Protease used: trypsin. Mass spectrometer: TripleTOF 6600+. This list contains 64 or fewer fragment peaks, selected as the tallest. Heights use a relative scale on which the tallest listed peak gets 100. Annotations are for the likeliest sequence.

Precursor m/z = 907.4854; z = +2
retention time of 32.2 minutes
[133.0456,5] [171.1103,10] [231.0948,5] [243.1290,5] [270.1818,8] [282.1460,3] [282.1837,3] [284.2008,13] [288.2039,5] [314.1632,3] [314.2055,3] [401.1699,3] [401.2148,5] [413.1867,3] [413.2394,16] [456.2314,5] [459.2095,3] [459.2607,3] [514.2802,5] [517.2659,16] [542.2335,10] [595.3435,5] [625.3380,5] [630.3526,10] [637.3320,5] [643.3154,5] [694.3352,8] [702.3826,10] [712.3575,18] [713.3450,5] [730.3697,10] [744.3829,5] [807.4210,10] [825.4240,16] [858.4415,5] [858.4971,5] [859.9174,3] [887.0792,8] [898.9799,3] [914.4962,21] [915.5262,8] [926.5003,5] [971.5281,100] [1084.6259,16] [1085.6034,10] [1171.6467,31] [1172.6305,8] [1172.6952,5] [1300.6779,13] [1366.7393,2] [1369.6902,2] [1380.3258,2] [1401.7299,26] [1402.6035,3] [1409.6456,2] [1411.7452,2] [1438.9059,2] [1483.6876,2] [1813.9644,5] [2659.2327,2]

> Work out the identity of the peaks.
y2 +LR = 288.2039; y4 +ND = 517.2659; y5 +L = 630.3526; y8 +GNI = 914.4962; y9 +G = 971.5281; y10 +I = 1084.6259; y11 +S = 1171.6467; y12 +E = 1300.6779; y13 +T = 1401.7299; b2 +VA = 171.1103; b3 +L = 284.2008; b4 +E = 413.2394; b5 +T = 514.2802; b7 +ES = 730.3697; b14 = 1411.7452; b7-H2O = 712.3575; b8-H2O = 825.4240; prec-NH3 2+ = 898.9799; prec = 1813.9644

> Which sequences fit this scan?
VALETESIGGNILNDLR, 0.99

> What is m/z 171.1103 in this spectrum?
Peak m/z 171.1103 -> b2: the first 2 residues (VA), charge 1+.

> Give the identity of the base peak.
m/z 971.5281 is y9: the last 9 residues (GGNILNDLR), charge 1+.